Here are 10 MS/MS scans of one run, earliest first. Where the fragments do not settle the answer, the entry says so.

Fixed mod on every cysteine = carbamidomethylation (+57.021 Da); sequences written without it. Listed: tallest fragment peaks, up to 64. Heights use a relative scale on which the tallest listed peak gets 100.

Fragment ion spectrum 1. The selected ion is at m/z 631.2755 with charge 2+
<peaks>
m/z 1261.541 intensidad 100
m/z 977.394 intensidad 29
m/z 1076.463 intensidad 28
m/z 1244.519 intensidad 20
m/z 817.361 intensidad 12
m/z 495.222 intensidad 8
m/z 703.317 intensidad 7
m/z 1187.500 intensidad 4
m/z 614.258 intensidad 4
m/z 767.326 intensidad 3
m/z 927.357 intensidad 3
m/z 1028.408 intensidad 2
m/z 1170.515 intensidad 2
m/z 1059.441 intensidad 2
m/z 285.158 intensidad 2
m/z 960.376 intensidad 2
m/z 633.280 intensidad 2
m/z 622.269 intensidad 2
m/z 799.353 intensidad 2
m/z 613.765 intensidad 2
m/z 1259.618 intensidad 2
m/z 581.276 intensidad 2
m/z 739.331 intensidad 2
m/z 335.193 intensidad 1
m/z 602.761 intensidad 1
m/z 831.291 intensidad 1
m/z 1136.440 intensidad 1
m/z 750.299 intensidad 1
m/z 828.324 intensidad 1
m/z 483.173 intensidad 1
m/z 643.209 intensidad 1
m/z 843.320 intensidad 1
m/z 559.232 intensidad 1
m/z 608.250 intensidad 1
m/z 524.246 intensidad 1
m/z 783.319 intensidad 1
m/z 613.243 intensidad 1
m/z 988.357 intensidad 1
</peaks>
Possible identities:
* GQVCNAHCTSK [99%]
Modifications: only the fixed ones
Elemental formula: C48H80N18O18S2
Order not shown by the fragments: A6-H7, S10-K11
Fragment annotation: 285.158 = b3, 335.193 = y3, 495.222 = y4, 559.232 = b5, 602.761 = y10^2, 613.243 = b6-NH3, 622.269 = parent-H2O^2, 703.317 = y6, 739.331 = a7, 750.299 = b7-NH3, 767.326 = b7, 799.353 = y7-H2O, 817.361 = y7, 927.357 = b8, 960.376 = y8-NH3, 977.394 = y8, 1028.408 = b9, 1059.441 = y9-NH3, 1076.463 = y9, 1187.500 = y10-NH3, 1261.541 = parent

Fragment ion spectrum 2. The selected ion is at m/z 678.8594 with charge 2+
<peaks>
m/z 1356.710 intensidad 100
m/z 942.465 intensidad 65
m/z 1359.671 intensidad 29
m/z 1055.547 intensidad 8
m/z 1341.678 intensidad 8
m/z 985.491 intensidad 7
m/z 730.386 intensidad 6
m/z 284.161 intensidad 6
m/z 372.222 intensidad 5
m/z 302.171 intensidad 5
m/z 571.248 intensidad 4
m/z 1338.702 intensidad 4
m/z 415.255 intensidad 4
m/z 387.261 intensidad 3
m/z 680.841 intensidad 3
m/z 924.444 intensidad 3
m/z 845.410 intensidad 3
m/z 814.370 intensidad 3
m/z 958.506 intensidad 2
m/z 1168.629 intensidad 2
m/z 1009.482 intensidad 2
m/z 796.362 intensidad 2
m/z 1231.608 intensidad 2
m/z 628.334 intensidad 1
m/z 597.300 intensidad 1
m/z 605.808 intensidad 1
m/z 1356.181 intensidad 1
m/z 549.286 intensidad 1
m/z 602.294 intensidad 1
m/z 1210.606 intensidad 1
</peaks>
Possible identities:
* TSLIPDSRDPQK [99%]
Modifications: none
Elemental formula: C57H97N17O21
Order not shown by the fragments: S7-D9, P10-Q11
Fragment annotation: 284.161 = b3-H2O, 302.171 = b3, 372.222 = y3, 387.261 = a4, 415.255 = b4, 571.248 = int(PDSRD), 597.300 = b11-NH3^2, 605.808 = b11^2, 628.334 = y11^2, 730.386 = y6, 845.410 = y7, 924.444 = y8-H2O, 942.465 = y8, 985.491 = b9, 1055.547 = y9, 1168.629 = y10, 1210.606 = b11, 1356.710 = parent

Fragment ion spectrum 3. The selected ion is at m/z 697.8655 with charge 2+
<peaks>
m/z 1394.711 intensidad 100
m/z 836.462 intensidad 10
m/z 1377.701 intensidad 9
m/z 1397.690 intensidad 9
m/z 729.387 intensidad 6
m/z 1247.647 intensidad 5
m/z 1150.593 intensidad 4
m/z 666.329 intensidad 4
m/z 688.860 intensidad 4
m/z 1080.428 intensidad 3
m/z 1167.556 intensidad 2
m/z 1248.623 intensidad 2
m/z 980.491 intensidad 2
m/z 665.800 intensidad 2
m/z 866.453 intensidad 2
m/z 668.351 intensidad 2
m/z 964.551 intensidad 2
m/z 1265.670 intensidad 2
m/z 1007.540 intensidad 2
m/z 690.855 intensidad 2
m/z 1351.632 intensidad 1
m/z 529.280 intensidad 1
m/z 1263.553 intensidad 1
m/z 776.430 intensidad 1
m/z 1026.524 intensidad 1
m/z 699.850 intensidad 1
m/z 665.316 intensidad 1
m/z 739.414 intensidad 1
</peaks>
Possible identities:
* FPAVNHPQSLER [90%]
Modifications: none
Elemental formula: C62H95N19O18
Order not shown by the fragments: A3-V4, P7-R12
Fragment annotation: 529.280 = b5, 666.329 = b6, 688.860 = parent-H2O^2, 729.387 = y6, 866.453 = y7, 980.491 = y8, 1150.593 = y10, 1247.647 = y11, 1394.711 = parent

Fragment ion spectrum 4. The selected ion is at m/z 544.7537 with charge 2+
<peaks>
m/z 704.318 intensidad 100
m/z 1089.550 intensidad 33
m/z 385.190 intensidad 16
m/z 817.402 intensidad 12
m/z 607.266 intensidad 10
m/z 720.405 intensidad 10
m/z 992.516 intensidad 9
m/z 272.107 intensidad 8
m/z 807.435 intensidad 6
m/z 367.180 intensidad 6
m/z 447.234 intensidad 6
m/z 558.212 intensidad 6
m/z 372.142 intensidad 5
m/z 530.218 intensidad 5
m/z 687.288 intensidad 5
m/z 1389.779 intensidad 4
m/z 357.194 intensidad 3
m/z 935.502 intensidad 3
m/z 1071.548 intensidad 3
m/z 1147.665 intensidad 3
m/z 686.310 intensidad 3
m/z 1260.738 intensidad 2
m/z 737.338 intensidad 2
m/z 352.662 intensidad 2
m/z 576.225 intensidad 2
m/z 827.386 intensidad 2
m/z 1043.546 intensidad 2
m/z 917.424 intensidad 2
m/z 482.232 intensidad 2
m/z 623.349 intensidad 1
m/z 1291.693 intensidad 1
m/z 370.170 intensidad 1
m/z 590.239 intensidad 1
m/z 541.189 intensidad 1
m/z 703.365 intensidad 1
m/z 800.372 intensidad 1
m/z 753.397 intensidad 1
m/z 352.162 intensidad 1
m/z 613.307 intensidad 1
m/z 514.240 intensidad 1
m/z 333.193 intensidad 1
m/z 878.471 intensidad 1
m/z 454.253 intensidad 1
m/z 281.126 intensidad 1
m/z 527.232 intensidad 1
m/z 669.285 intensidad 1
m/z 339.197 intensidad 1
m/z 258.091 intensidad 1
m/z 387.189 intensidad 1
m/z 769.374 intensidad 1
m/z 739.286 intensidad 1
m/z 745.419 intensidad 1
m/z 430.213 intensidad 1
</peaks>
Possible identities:
* GMPVEEDVGR [40%]
* other [60%]
Fragment annotation: 352.662 = y6^2, 357.194 = a4, 367.180 = b4-H2O, 385.190 = b4, 514.240 = b5, 686.310 = y6-H2O, 687.288 = y6-NH3, 704.318 = y6

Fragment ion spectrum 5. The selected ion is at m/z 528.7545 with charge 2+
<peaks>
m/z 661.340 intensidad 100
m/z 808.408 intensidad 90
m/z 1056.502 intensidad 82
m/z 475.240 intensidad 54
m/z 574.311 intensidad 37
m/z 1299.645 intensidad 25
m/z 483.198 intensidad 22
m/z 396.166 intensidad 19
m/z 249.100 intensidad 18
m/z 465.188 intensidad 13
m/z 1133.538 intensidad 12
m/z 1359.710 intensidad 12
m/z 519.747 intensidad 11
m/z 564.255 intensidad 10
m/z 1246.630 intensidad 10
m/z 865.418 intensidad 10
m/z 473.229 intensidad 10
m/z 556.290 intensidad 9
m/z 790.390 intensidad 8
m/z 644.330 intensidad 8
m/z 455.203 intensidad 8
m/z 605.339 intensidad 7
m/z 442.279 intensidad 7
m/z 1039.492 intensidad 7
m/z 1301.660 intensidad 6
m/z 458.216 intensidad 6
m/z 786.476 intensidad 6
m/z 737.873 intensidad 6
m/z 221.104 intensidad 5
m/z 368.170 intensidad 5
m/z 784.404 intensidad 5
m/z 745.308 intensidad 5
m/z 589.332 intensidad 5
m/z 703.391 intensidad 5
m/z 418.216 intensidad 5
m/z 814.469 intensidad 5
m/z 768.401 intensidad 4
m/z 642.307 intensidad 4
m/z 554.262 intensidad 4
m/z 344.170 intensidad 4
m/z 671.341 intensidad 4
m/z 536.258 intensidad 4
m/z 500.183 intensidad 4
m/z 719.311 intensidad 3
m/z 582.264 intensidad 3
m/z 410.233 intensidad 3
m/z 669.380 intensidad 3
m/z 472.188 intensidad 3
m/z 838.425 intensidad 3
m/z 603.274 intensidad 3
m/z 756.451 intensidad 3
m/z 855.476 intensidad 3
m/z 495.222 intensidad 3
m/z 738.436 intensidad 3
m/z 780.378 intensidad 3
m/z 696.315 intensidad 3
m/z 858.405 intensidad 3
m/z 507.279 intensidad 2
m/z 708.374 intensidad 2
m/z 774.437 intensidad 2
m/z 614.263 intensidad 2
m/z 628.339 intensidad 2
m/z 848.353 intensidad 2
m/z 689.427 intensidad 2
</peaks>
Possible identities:
* [-17.0265]-QHFSVGGWR [99%]
Modifications: cyclisation to pyroglutamate on the N-terminus
Elemental formula: C49H65N15O12
Order not shown by the fragments: W8-R9
Fragment annotation: 221.104 = a2, 249.100 = b2, 344.170 = y2-NH3, 368.170 = a3, 396.166 = b3, 418.216 = y3, 455.203 = a4, 458.216 = y4-NH3, 465.188 = b4-H2O, 473.229 = y8^2, 475.240 = y4, 483.198 = b4, 519.747 = parent-H2O^2, 564.255 = b5-H2O, 574.311 = y5, 582.264 = b5, 661.340 = y6, 696.315 = b7, 790.390 = y7-H2O, 808.408 = y7, 1056.502 = parent

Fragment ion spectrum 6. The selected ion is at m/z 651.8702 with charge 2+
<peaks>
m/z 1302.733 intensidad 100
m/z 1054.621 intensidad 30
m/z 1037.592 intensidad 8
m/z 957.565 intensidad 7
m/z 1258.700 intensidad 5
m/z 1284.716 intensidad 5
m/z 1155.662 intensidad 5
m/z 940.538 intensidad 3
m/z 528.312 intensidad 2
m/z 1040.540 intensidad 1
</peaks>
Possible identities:
* FTPPAFIRPTR [90%]
Modifications: none
Elemental formula: C62H95N17O14
Order not shown by the fragments: P4-R11
Fragment annotation: 940.538 = y8-NH3, 957.565 = y8, 1037.592 = y9-NH3, 1054.621 = y9, 1155.662 = y10, 1302.733 = parent

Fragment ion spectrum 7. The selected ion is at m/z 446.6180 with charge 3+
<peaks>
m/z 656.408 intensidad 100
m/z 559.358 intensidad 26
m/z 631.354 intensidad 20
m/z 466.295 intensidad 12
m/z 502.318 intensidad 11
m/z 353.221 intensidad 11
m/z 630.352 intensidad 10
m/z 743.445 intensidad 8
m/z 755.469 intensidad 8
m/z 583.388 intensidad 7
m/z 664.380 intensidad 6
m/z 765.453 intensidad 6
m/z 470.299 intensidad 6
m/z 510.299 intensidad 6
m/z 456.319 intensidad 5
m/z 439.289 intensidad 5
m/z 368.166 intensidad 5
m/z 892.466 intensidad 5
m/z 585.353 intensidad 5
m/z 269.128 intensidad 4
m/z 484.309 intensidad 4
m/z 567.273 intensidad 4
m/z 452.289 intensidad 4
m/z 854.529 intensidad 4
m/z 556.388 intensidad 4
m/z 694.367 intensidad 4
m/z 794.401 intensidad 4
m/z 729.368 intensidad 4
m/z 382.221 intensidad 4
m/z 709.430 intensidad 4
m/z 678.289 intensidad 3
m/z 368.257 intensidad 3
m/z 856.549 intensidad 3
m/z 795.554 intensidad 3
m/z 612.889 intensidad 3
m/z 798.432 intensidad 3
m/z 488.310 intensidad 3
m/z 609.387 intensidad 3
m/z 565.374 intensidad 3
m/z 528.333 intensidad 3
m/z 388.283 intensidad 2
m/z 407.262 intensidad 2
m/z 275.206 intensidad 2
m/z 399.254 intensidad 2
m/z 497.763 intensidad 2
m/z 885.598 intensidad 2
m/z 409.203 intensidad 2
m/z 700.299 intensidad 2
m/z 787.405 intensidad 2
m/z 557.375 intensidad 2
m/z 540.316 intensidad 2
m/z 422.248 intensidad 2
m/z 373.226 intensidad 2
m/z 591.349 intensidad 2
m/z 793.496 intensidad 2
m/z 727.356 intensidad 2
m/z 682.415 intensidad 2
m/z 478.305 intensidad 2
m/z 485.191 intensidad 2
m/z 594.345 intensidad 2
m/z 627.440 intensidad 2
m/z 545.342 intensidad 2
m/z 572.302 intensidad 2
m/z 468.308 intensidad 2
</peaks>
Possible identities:
* LGLSLVVPGGGIKK [90%]
Modifications: none
Elemental formula: C62H112N16O16
Order not shown by the fragments: G2-L5, G9-I12
Fragment annotation: 275.206 = y2, 353.221 = b4-H2O, 456.319 = a5, 466.295 = b5-H2O, 484.309 = b5, 510.299 = int(PGGGIK), 559.358 = y6, 565.374 = b6-H2O, 583.388 = b6, 612.889 = y13^2, 656.408 = y7, 755.469 = y8, 854.529 = y9

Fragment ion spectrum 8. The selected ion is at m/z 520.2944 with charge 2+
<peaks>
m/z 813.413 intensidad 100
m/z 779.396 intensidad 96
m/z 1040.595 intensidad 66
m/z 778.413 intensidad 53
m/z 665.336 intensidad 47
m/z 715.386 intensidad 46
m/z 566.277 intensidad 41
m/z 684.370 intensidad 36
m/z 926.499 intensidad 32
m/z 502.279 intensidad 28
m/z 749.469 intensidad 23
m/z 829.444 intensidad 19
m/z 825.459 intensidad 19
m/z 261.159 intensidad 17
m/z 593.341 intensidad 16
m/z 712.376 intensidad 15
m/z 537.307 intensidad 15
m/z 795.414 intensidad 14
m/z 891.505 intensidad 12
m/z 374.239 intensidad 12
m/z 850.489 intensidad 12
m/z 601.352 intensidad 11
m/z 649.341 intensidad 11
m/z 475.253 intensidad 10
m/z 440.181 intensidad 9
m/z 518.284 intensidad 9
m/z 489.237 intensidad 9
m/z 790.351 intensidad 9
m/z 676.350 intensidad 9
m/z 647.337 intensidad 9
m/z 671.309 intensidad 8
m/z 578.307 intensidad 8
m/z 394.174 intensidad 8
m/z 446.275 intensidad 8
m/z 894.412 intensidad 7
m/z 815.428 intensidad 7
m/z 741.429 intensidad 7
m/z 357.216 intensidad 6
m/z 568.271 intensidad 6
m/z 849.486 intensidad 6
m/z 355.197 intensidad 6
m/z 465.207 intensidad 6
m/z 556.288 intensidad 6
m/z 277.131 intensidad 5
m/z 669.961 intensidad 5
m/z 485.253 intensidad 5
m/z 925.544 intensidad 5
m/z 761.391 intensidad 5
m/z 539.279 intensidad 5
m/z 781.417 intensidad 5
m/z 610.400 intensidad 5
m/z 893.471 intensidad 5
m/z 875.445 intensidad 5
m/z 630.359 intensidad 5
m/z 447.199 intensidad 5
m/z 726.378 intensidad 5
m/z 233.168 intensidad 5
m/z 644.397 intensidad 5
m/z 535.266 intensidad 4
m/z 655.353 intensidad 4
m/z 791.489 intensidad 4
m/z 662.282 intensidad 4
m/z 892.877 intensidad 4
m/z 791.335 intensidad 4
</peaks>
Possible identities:
* LIEFYLNK [99%]
Modifications: none
Elemental formula: C51H78N10O13
Order not shown by the fragments: none
Fragment annotation: 261.159 = y2, 357.216 = y3-NH3, 374.239 = y3, 440.181 = int(EFY), 537.307 = y4, 684.370 = y5, 795.414 = y6-H2O, 813.413 = y6, 893.471 = b7, 926.499 = y7

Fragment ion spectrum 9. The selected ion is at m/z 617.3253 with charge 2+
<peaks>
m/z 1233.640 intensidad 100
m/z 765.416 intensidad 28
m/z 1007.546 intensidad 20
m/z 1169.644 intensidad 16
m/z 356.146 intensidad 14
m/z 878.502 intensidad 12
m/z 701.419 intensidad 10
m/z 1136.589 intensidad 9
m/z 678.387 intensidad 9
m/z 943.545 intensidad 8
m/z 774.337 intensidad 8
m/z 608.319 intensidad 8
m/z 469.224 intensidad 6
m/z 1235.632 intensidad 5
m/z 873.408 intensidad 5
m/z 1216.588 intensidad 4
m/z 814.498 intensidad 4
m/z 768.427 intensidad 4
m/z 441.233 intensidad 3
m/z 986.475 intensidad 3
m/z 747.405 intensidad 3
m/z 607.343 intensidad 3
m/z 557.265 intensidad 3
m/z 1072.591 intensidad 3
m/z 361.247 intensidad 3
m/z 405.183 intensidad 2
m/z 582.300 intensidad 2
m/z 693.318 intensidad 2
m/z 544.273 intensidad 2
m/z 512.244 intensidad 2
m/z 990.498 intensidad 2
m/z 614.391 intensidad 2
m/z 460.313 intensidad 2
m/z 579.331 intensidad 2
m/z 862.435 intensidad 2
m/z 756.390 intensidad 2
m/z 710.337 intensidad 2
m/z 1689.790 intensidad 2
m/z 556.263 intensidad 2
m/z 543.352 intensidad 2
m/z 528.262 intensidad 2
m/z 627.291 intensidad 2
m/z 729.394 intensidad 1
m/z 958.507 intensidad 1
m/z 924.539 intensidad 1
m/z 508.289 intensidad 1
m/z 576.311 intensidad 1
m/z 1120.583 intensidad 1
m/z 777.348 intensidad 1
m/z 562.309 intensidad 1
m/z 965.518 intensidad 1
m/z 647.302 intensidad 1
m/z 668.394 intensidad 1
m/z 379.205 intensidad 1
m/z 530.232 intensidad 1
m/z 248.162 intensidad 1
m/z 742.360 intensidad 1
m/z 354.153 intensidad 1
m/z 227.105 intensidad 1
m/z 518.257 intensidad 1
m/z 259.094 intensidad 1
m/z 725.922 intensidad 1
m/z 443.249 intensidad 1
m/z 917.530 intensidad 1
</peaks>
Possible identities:
* EPMDLSTVITK [50%]
* PEMDLSTVITK [40%]
The order of two neighbouring residues is in doubt.
Fragment annotation, assuming the first: 227.105 = b2, 248.162 = y2, 361.247 = y3, 460.313 = y4, 543.352 = y5-H2O, 608.319 = parent-H2O^2, 774.337 = b7, 873.408 = b8, 1007.546 = y9, 1233.640 = parent

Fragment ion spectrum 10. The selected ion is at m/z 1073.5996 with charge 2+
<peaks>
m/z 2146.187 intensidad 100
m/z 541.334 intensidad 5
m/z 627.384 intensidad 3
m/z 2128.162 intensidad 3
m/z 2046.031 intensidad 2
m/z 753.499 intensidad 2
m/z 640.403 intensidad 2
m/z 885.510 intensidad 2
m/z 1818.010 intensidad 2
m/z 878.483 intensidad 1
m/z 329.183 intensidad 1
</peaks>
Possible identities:
* SLQLVVLDADTINHPAQLAK [90%]
Modifications: none
Elemental formula: C95H160N26O30
Order not shown by the fragments: S1-Q3, L4-V5, L7-I12, N13-H14, P15-K20
Fragment annotation: 329.183 = b3, 541.334 = b5, 627.384 = y6, 640.403 = b6, 878.483 = y8, 1818.010 = y17, 2146.187 = parent

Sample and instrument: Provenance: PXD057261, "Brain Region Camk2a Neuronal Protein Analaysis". The biological material was derived from Mus musculus. Camk2a+ excitatory neurons in mice were labelled in vivo with a cell-type-specific BONCAT tool (mutant PheRS expressed under Camk2a-Cre), brain regions were dissected, and labelled nascent proteins were enriched and analysed by LC-MS. These runs compare cortex from a BONCAT transgenic mouse with a wild-type background control to identify labelled neuronal proteins. Brain tissue sonicated in urea/SDS lysis buffer, lipid and nucleic acid removal, pre-clearing, enrichment of azide-labelled proteins on DBCO agarose beads, digestion, desalting; nanoElute C18 25 cm, 32 min gradient, timsTOF Pro DDA-PASEF. Recorded for this sample: extract: BONCAT-labelled protein enrichment (DBCO beads). The digestion used trypsin. Instrument for these spectra: timsTOF Pro.